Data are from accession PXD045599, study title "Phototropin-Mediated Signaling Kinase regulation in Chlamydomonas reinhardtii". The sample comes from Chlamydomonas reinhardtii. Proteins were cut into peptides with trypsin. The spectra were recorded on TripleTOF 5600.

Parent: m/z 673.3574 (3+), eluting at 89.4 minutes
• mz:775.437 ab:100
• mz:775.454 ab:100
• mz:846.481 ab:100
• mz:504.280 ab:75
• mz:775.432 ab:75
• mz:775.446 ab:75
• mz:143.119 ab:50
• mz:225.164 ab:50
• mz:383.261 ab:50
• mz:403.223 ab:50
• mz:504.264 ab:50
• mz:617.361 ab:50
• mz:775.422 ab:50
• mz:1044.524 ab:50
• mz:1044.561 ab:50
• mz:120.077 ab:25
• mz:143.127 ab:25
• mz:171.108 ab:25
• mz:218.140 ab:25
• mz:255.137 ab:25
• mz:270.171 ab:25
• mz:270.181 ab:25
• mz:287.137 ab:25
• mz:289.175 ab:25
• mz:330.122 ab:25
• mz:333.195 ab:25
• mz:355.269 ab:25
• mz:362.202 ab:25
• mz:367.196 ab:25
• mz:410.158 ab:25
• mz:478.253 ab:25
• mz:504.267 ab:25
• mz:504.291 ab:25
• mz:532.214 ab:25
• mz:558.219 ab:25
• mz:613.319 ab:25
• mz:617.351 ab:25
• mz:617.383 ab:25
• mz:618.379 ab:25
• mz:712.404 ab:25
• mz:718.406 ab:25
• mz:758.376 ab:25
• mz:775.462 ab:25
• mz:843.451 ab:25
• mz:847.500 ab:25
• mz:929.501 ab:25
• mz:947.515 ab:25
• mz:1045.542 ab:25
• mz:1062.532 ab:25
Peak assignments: y4 at 403.223; y5 at 504.280; y6 at 617.361; y7 at 718.406; y8 at 775.432; y9 at 846.481; y10 at 947.515; y11 at 1062.532; b3 at 270.181; b4 at 383.261; y10-H2O at 929.501; y11-H2O at 1044.524; a2 at 143.119; a4 at 355.269
Assignment: VAVLVDDMIDTAGTITNAAK (very high, 99%)
Modified residues: none
Calculated mass: 2017.0402 Da
Bond coverage: 10 of 19
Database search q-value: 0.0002
Protein: ribose-phosphate diphosphokinase (CHLRE_08g378850v5, A0A2K3DHX3)
Position in protein: 318-337
Species: Chlamydomonas reinhardtii
Precursor neutral mass: 2017.050 Da
Residues whose order the peaks leave open: V1-V3, V5-I9, N17-K20